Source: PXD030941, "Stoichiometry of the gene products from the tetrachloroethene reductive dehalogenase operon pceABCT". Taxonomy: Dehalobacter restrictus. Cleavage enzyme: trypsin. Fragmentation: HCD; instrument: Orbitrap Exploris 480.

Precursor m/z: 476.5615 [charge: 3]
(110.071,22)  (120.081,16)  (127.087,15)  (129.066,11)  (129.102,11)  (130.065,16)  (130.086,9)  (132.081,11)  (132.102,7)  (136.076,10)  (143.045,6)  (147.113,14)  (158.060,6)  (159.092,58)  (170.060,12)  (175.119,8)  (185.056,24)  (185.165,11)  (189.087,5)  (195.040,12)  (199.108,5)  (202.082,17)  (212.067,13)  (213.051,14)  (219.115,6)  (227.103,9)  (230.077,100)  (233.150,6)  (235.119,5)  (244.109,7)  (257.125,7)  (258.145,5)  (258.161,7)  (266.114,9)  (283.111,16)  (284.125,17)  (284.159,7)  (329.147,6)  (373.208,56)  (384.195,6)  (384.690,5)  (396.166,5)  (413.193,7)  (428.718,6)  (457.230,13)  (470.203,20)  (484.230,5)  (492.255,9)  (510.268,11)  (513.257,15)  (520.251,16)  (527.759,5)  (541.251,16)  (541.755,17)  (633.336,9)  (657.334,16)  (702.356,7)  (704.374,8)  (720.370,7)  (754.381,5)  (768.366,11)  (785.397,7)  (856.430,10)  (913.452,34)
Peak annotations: 147.113 -> y1; 373.208 -> y3; 510.268 -> y4; 657.334 -> y5; 785.397 -> y6; 856.430 -> y7; 428.718 -> y7 2+; 913.452 -> y8; 457.230 -> y8 2+; 230.077 -> b2; 329.147 -> b3; 129.102 -> y1-H2O; 130.086 -> y1-NH3; 258.145 -> y2-H2O; 492.255 -> y4-H2O; 768.366 -> y6-NH3; 384.195 -> y6-H2O 2+; 384.690 -> y6-NH3 2+; 541.755 -> y9-NH3 2+; 212.067 -> b2-H2O; 213.051 -> b2-NH3; 202.082 -> a2; 129.066 -> internal-GA; 199.108 -> internal-PE-CO; 227.103 -> internal-PE; 235.119 -> internal-HP; 244.109 -> internal-WG; 257.125 -> internal-GAQ; 413.193 -> internal-QFH; 484.230 -> internal-AQFH; 110.071 -> imm H; 120.081 -> imm F; 159.092 -> imm W
Peptide candidates: {"DNVWGAQFHPEK": "confident, 99%"}
PTMs: none
Theoretical neutral mass: 1426.6630 Da
Precursor error: -0.2 ppm
Explained intensity: 63%
Cleavages seen: 9 of 11
Source protein: Imidazole glycerol phosphate synthase subunit HisH (hisH, A0A857DJZ0)
Protein positions: 173-184
Organism: Dehalobacter restrictus